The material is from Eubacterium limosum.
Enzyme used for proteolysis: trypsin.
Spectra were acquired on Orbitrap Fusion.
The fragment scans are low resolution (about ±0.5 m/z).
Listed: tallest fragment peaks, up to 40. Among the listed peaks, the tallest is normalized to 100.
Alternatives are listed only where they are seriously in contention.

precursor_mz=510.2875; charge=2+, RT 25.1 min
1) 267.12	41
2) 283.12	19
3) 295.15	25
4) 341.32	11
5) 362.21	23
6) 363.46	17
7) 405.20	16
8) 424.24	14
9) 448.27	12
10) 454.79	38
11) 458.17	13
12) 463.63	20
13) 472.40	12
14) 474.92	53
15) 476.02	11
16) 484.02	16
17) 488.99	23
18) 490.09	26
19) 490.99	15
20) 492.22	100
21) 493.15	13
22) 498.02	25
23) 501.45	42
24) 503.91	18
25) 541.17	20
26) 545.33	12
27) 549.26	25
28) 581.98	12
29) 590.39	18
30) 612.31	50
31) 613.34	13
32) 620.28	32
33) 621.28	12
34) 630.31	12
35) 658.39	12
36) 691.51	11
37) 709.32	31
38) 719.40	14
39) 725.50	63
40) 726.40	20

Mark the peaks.
362.21 (y3); 612.31 (y5); 725.50 (y6); 363.46 (y6(2+)); 295.15 (b2); 545.33 (b4); 658.39 (b5); 267.12 (a2); 501.45 (prec-H2O(2+)); 613.34 (y5+i); 726.40 (y6+i)

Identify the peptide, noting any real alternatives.
FFIHISQK
ID confidence: 98%

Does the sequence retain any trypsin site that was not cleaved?
No.

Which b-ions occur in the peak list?
b2, b4 and b5.